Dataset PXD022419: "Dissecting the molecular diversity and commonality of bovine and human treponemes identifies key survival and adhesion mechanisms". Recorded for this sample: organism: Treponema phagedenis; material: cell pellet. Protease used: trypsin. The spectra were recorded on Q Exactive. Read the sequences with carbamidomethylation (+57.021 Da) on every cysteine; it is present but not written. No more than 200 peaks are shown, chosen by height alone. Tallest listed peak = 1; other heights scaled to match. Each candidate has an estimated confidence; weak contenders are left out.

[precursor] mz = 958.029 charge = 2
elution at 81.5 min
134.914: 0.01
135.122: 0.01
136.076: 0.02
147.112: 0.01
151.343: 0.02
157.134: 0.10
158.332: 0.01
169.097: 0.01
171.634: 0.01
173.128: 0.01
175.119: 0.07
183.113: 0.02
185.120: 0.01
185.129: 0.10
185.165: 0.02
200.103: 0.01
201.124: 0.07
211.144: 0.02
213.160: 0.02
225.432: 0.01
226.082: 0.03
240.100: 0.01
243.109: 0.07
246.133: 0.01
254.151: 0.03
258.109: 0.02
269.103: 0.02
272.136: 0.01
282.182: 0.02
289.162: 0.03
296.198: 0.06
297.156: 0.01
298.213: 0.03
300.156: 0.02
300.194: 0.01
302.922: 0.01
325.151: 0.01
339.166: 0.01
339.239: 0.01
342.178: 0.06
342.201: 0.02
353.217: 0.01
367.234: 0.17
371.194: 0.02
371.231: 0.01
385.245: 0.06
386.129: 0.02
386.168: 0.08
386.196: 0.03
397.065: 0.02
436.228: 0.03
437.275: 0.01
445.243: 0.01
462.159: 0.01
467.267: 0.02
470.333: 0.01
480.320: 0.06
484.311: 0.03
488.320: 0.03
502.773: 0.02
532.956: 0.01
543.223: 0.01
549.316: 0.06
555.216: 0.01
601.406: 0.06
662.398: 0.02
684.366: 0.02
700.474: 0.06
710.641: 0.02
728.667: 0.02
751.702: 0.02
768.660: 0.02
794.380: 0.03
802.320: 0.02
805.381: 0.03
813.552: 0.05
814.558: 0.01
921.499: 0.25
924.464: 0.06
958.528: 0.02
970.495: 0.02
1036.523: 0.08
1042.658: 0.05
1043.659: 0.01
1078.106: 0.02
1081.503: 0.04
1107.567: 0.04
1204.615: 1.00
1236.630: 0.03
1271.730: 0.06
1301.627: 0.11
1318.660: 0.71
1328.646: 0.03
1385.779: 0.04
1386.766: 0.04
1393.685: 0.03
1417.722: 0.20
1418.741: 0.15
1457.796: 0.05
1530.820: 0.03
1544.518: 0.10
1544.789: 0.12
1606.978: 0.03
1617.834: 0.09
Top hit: AILSLVNPADMQILFNR (confidence 99%)
Bond coverage: 14 of 16
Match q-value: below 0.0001
Neutral mass: 1914.043 Da
Residues whose order the peaks leave open: A1-I2, M11-Q12
Interpreted peaks:
157.13  a2
169.10  int PA
173.13  int LS-CO
175.12  y1
183.11  int LS-H2O
185.13  b2
185.17  int LV-CO
201.12  int LS
213.16  int LV
272.14  y2-NH3
282.18  int SLV-H2O
289.16  y2
298.21  b3
300.19  int SLV
367.23  b4-H2O
385.25  b4
436.23  y3
480.32  b5-H2O
543.22  int PADMQ
549.32  y4
662.40  y5
921.50  y7
1036.52  y8
1107.57  y9
1204.62  y10
1236.63  b12-NH3
1301.63  y11-NH3
1318.66  y11
1417.72  y12
1530.82  y13
1617.83  y14